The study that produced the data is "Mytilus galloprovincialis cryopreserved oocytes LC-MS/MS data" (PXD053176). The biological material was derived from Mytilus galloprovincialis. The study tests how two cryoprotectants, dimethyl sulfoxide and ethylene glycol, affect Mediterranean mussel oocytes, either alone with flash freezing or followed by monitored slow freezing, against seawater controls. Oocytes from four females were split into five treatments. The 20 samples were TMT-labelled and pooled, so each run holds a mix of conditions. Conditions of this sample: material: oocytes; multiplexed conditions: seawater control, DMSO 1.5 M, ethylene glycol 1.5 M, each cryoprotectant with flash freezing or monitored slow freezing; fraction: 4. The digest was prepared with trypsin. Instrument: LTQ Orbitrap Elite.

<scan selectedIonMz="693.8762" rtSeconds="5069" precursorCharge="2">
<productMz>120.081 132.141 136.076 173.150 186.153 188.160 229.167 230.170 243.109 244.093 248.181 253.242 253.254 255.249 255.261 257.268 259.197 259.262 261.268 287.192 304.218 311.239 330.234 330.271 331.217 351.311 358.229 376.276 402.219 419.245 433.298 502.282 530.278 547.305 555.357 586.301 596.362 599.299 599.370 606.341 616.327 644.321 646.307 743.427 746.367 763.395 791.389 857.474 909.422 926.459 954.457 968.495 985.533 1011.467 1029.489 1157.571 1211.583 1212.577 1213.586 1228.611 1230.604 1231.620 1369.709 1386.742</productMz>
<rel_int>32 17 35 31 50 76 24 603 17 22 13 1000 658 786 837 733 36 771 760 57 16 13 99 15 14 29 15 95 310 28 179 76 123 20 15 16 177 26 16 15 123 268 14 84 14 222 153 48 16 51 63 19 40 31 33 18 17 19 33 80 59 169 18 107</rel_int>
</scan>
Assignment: K(tmt)GNM(ox)DYGK(tmt)
Est. probability: 0.60
Lower-ranked matches: other, probability 0.40
Observed mass: 1385.738 Da
Peaks accounted for: 376.276 y1; 433.298 y2; 596.362 y3; 1029.489 y7; 791.389 b5; 954.457 b6; 330.271 a1; 763.395 a5; 926.459 a6; 1386.742 precursor; 136.076 imm Y; 230.170 tag ion